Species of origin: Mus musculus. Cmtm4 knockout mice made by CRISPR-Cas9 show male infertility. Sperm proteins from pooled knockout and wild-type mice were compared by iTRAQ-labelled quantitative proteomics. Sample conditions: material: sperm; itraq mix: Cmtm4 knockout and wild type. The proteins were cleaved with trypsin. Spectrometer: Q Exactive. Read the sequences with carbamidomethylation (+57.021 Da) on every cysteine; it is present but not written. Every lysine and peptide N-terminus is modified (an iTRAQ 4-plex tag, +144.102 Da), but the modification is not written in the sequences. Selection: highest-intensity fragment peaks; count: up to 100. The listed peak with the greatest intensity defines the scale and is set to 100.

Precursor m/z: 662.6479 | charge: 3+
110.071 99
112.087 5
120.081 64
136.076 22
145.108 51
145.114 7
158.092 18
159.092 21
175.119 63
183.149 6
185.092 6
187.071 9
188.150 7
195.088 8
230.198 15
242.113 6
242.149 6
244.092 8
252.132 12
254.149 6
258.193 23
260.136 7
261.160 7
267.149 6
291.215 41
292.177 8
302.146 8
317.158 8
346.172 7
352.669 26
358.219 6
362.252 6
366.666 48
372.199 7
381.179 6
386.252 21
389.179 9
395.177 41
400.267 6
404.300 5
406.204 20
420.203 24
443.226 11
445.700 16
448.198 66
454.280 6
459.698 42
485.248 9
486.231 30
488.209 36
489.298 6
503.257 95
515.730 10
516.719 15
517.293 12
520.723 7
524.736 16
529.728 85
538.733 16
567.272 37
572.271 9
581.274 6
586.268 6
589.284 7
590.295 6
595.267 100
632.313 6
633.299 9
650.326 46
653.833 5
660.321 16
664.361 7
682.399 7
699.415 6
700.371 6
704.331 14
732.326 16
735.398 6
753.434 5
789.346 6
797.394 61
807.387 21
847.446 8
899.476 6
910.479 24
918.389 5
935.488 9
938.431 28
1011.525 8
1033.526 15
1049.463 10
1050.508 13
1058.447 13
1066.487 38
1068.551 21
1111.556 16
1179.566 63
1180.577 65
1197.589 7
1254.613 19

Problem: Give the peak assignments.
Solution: 110.071 immonium H | 112.087 immonium R-NH3 | 120.081 immonium F | 145.108 intact tag | 158.092 y1-NH3 | 175.119 y1 | 185.092 internal PS | 187.071 internal GE | 195.088 internal HG | 242.113 internal PSG | 244.092 internal GEG | 252.132 y5²⁺ | 260.136 b1 | 261.160 internal LF | 302.146 y3-NH3 | 317.158 b2 | 366.666 b5²⁺ | 389.179 y4-NH3 | 395.177 b6²⁺ | 406.204 y4 | 420.203 a3 | 448.198 b3 | 459.698 b7²⁺ | 485.248 y5-H2O | 486.231 y5-NH3 | 488.209 b8²⁺ | 503.257 y5 | 529.728 b9-H2O²⁺ | 538.733 b9²⁺ | 567.272 a4 | 586.268 b10-H2O²⁺ | 590.295 y11-H2O²⁺ | 595.267 b4 | 632.313 y6-H2O | 633.299 y6-NH3 | 650.326 y6 | 704.331 a5 | 732.326 b5 | 789.346 b6 | 797.394 y7 | 910.479 y8 | 918.389 b7 | 1011.525 y9 | 1058.447 b9-H2O | 1068.551 y10 | 1197.589 y11 | 1254.613 y12

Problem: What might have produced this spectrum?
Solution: DGMFHGEGTLFFPSGSR
Confidence in the match: firm

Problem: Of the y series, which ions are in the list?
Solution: y1, y4, y5, y6, y7, y8, y9, y10, y11 and y12.